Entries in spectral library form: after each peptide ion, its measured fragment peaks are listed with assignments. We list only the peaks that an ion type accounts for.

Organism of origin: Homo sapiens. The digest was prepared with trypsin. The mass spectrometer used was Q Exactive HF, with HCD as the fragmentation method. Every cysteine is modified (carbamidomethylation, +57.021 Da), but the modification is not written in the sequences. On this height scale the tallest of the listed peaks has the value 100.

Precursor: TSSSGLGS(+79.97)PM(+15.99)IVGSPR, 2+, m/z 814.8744
(175.119, 23) <y1>|(189.087, 31) <b2>|(258.109, 28) <b3-18>|(272.173, 43) <y2>|(345.141, 19) <b4-18>|(359.205, 16) <y3>
(402.162, 19) <b5-18>|(416.226, 100) <y4>|(515.247, 14) <b6-18>|(515.295, 66) <y5>|(806.367, 13) <p-17^2>|(872.468, 40) <y8>
(998.510, 45) <y10-98>|(1096.486, 17) <y10>
Chance of being right: 0.99

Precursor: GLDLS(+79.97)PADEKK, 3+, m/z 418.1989
(129.103, 21) <y1-18>|(130.087, 7) <y1-17>|(143.118, 100) <a2>|(147.113, 13) <y1>|(171.113, 21) <b2>|(201.124, 24) <int. LD-28>
(229.119, 5) <int. LD>|(275.208, 13) <y2>|(344.187, 8) <y6^2>|(378.699, 34) <y7-98^2>|(404.250, 4) <y3>|(435.241, 8) <y8-98^2>
(492.754, 25) <y9-98^2>|(519.278, 9) <y4>|(541.263, 6) <int. PADEK>|(590.316, 7) <y5>|(687.368, 26) <y6>|(756.390, 5) <y7-98>
Chance of being right: 0.99

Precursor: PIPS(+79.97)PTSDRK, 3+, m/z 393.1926
(129.103, 11) <y1-18>|(147.113, 3) <y1>|(152.111, 5) <y2^2>|(183.150, 100) <a2>|(211.145, 20) <b2>|(253.140, 6) <y4^2>
(303.214, 7) <y2>|(343.185, 4) <y6-18^2>|(352.191, 8) <y6^2>|(360.535, 9) <p-98^3>|(377.219, 4) <b4-98>|(386.701, 11) <y7-98^2>
(435.228, 35) <y8-98^2>|(484.217, 13) <y8^2>|(505.274, 22) <y4>|(540.759, 3) <y9^2>|(606.321, 10) <y5>|(685.363, 5) <y6-18>
(703.376, 13) <y6>
Chance of being right: 0.99